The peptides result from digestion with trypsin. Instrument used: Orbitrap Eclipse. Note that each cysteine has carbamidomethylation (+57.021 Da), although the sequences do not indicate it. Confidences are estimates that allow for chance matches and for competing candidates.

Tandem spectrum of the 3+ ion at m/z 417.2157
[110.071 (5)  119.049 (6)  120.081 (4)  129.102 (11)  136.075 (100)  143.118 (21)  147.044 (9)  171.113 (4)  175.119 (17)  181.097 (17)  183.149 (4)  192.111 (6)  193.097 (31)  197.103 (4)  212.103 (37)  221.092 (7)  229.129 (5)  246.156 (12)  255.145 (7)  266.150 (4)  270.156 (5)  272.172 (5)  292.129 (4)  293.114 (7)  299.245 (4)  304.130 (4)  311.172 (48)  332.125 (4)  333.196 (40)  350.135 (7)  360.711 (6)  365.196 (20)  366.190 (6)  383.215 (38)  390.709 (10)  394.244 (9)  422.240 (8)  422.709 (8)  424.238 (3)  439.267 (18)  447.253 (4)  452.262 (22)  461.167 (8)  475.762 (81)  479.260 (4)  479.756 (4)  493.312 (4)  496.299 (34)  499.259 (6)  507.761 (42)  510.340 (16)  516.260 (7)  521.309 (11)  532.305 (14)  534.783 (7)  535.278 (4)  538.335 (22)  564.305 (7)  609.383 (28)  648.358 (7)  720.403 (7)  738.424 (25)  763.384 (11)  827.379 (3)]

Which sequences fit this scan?
YQGYELIHAR
ID confidence: very high, 99%

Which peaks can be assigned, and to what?
175.119 y1
246.156 y2
383.215 y3
192.111 y3(2+)
496.299 y4
609.383 y5
738.424 y6
479.756 y8(2+)
292.129 b2
229.129 y2-NH3
366.190 y3-NH3
360.711 y6-H2O(2+)
534.783 y9-H2O(2+)
535.278 y9-NH3(2+)
332.125 b3-NH3
350.135 int GYE
110.071 imm H
136.075 imm Y

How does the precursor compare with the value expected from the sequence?
The calculated m/z comes out at 417.2157, for an error of +0.1 ppm.

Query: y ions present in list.
y1, y2, y3, y4, y5, y6 and y8.

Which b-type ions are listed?
b2.

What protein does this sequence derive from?
Chlorophyll a-b binding protein, chloroplastic (KIW84_013191, A0A9D5GXR9, Pisum sativum), residues 118 to 127.